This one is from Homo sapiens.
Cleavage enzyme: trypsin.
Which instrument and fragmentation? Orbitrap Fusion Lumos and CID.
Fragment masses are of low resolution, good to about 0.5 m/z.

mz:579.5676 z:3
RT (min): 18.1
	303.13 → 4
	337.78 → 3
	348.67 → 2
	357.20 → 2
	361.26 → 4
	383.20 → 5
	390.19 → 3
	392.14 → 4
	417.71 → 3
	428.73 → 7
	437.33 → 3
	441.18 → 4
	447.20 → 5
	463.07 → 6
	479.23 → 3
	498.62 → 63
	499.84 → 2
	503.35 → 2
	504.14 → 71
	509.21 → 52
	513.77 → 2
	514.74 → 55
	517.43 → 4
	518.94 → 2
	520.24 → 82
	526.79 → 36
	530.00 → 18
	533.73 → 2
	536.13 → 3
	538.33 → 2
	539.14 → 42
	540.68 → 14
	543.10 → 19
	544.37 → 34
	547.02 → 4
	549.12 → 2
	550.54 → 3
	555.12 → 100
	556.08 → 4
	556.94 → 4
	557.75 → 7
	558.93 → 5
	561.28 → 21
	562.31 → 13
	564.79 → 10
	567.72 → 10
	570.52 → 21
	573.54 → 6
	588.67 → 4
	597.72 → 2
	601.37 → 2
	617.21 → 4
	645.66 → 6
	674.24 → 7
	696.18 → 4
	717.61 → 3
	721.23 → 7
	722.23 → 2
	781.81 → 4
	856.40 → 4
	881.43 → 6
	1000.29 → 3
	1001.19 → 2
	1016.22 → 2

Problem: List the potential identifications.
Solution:
- [TMTpro]-SSGC[Carbamidomethyl]C[Carbamidomethyl]C[Carbamidomethyl]C[Carbamidomethyl]GGGSQR, confident, 99%

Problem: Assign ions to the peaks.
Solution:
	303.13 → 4 y2
	337.78 → 3 unknown
	348.67 → 2 unknown
	357.20 → 2 unknown
	361.26 → 4 y7++
	383.20 → 5 unknown
	390.19 → 3 y3
	392.14 → 4 b1
	417.71 → 3 unknown
	428.73 → 7 unknown
	437.33 → 3 unknown
	441.18 → 4 y8++
	447.20 → 5 y4
	463.07 → 6 unknown
	479.23 → 3 b2
	498.62 → 63 unknown
	499.84 → 2 unknown
	503.35 → 2 unknown
	504.14 → 71 y5
	509.21 → 52 unknown
	513.77 → 2 unknown
	514.74 → 55 unknown
	517.43 → 4 unknown
	518.94 → 2 unknown
	520.24 → 82 unknown
	526.79 → 36 unknown
	530.00 → 18 unknown
	533.73 → 2 unknown
	536.13 → 3 b3
	538.33 → 2 unknown
	539.14 → 42 unknown
	540.68 → 14 unknown
	543.10 → 19 unknown
	544.37 → 34 unknown
	547.02 → 4 unknown
	549.12 → 2 unknown
	550.54 → 3 unknown
	555.12 → 100 unknown
	556.08 → 4 unknown
	556.94 → 4 unknown
	557.75 → 7 unknown
	558.93 → 5 unknown
	561.28 → 21 y6
	562.31 → 13 unknown
	564.79 → 10 unknown
	567.72 → 10 unknown
	570.52 → 21 unknown
	573.54 → 6 unknown
	588.67 → 4 unknown
	597.72 → 2 unknown
	601.37 → 2 y10++
	617.21 → 4 unknown
	645.66 → 6 unknown
	674.24 → 7 unknown
	696.18 → 4 b4
	717.61 → 3 unknown
	721.23 → 7 y7
	722.23 → 2 y7 isotope
	781.81 → 4 unknown
	856.40 → 4 b5
	881.43 → 6 y8
	1000.29 → 3 unknown
	1001.19 → 2 unknown
	1016.22 → 2 b6

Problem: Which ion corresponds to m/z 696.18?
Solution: m/z 696.18 is b4: the first 4 residues (SSGC), charge 1+.